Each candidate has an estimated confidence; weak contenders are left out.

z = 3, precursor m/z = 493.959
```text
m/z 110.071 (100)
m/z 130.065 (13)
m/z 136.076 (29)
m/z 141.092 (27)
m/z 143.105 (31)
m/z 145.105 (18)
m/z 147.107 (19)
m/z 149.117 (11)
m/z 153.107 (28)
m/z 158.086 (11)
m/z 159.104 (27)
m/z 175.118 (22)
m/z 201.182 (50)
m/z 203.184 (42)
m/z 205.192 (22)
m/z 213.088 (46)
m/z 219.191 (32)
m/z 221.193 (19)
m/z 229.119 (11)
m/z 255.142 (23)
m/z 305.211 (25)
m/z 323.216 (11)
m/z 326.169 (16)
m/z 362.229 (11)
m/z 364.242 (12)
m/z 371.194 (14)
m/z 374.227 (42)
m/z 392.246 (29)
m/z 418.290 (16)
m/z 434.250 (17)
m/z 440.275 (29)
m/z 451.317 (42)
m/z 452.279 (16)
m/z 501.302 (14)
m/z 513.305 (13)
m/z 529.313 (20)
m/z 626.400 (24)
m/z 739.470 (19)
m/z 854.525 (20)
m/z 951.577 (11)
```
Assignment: (+304.21)-SHPDLLQLPR [99%]
Formula: C59[13C]7H110N19[15N]O18; Bond coverage: 7 of 9; Protein match: Inverted formin-2 (INF2, Q27J81); Residues: 811-820; Protein's organism: Homo sapiens; Observed mass: 1478.855 Da; Order not fixed by the main ion series: Q7-P9
Matched peaks: y1 +R (175.118); y4 +QLP (513.305); y5 +L (626.400); y6 +L (739.470); y7 +D (854.525); y8 +P (951.577); b1 +(+304.21)-S (392.246); b2 +H (529.313); b4++ +PD (371.194); y2-NH3 (255.142); a2 (501.302); Imm-H (110.071); whole tag (305.211)

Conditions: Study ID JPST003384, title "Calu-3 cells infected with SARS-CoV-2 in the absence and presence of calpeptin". The sample analysed here came from Homo sapiens. Sample conditions: strain: Calu-3; material: cells. Digested with trypsin. MS used: TripleTOF 5600.